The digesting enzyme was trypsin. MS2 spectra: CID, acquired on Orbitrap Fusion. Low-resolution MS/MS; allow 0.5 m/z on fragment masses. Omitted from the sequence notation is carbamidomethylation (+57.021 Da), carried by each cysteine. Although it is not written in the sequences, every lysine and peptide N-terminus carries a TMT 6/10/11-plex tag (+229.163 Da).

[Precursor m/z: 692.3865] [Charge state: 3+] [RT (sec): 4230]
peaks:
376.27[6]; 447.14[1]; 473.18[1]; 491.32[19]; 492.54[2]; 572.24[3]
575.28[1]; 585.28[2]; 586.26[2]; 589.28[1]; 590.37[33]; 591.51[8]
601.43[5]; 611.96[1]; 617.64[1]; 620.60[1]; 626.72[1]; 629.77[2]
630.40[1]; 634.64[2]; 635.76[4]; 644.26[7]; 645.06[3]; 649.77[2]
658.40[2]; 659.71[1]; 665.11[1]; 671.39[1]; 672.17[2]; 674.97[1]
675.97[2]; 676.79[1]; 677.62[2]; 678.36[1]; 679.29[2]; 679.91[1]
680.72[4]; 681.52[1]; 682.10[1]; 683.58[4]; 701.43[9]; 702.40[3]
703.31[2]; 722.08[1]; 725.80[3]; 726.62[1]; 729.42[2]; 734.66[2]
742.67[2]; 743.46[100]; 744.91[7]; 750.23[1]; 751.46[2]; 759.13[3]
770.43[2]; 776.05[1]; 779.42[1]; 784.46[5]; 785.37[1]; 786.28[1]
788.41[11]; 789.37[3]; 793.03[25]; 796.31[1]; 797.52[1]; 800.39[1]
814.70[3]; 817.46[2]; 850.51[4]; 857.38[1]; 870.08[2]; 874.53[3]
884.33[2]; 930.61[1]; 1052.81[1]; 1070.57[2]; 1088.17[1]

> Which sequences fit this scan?
PQFVSPGQMGNIVDK
P(correct): 0.99

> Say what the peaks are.
376.27 = y1+, 491.32 = y2+, 585.28 = b3-NH3+, 590.37 = y3+, 591.51 = y3+ 13C, 601.43 = b9++, 644.26 = y10++, 701.43 = b4+, 702.40 = b4+ 13C, 743.46 = b12++, 788.41 = b5+, 789.37 = b5+ 13C, 793.03 = b13++, 850.51 = b14++, 874.53 = y6+